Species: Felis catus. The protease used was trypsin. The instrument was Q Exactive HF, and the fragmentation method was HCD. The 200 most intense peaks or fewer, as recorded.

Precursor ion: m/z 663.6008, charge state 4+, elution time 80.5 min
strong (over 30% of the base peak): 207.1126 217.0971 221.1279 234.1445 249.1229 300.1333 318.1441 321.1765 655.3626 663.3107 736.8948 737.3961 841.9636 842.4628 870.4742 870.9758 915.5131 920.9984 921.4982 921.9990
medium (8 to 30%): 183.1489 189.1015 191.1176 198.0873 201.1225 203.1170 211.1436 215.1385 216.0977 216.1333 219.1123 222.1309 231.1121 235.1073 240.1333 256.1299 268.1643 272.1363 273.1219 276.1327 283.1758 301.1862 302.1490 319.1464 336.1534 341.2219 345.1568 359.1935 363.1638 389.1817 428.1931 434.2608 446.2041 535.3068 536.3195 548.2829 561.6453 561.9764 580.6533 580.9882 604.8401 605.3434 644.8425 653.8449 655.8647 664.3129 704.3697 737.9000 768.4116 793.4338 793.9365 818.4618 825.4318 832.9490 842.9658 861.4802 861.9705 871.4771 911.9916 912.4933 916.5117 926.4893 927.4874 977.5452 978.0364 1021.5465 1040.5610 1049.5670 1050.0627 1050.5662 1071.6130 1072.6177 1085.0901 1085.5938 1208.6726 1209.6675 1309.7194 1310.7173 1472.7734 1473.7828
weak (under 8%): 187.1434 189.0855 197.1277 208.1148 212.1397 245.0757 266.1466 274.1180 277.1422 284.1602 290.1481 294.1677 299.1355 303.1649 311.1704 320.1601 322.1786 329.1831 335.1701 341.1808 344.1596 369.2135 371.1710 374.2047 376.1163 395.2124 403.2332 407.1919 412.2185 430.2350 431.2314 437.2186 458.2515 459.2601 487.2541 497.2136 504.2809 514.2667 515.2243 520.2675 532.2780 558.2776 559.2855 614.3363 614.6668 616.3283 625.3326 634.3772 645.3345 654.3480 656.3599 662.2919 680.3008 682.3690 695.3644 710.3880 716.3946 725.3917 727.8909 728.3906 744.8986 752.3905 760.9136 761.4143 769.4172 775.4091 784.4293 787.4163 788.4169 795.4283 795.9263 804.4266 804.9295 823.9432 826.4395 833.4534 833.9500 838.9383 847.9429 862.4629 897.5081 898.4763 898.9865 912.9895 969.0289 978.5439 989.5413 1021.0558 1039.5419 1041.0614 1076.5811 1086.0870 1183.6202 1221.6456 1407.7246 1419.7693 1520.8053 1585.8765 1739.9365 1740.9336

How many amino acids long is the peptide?
The peptide has 25 residues.

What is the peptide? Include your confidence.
{"FSTFAGSITGPLYTHRPPSVTISSK": "99%"}

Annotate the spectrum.
ion	m/z
int PL-CO	183.1489
int IT-CO	187.1434
int ST	189.0855
int FA-CO	191.1176
int IT-H2O	197.1277
int AGS-H2O	198.0873
int SI	201.1225
a2	207.1126
a2 isotope	208.1148
int PL	211.1436
int IT	215.1385
int AGS	216.0977
y2-H2O	216.1333
b2-H2O	217.0971
int FA	219.1123
int TF-CO	221.1279
int TF-CO isotope	222.1309
int TF-H2O	231.1121
y2	234.1445
b2	235.1073
int TF	249.1229
int TGP	256.1299
int GPL	268.1643
int FAG	276.1327
int PSV	284.1602
int HR	294.1677
int TFA-H2O	302.1490
y3-H2O	303.1649
b3-H2O	318.1441
b3-H2O isotope	319.1464
int TFA	320.1601
y3	321.1765
y3 isotope	322.1786
int AGSI	329.1831
b3	336.1534
int GSIT	359.1935
int FAGS	363.1638
int ITGP	369.2135
int PLY	374.2047
int THR	395.2124
int STFA	407.1919
int GPLY	431.2314
y4	434.2608
y5	535.3068
int YTHR	558.2776
int YTHR isotope	559.2855
y15+++	561.6453
y15+++ isotope	561.9764
y16+++	580.6533
y16+++ isotope	580.9882
y11++	604.8401
y11++ isotope	605.3434
y17+++	614.3363
y17+++ isotope	614.6668
y6	634.3772
y12++	655.3626
y12++ isotope	655.8647
b7-H2O	680.3008
y13-H2O++	727.8909
y13-H2O++ isotope	728.3906
y13++	736.8948
y13++ isotope	737.3961
y13++ 2nd isotope	737.9000
int PLYTHR	768.4116
int PLYTHR isotope	769.4172
y14-H2O++	784.4293
y14++	793.4338
y14++ isotope	793.9365
y8	818.4618
y15++	841.9636
y15++ isotope	842.4628
y15++ 2nd isotope	842.9658
y16++	870.4742
y16++ isotope	870.9758
y16++ 2nd isotope	871.4771
y9-H2O	897.5081
y17-H2O++	911.9916
y17-H2O++ isotope	912.4933
y17-H2O++ 2nd isotope	912.9895
y9	915.5131
y9 isotope	916.5117
y17++	920.9984
y17++ isotope	921.4982
y17++ 2nd isotope	921.9990
y18-NH3++	969.0289
y18++	977.5452
y19++	1021.0558
y20-H2O++	1040.5610
y20-H2O++ isotope	1041.0614
y20++	1049.5670
y20++ isotope	1050.0627
y20++ 2nd isotope	1050.5662
y10	1071.6130
y10 isotope	1072.6177
y21-NH3++	1076.5811
y21++	1085.0901
y21++ isotope	1085.5938
y21++ 2nd isotope	1086.0870
y11	1208.6726
y11 isotope	1209.6675
y12	1309.7194
y12 isotope	1310.7173
y13	1472.7734
y13 isotope	1473.7828
y14	1585.8765
y16	1739.9365
y16 isotope	1740.9336

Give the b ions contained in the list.
b2 and b3.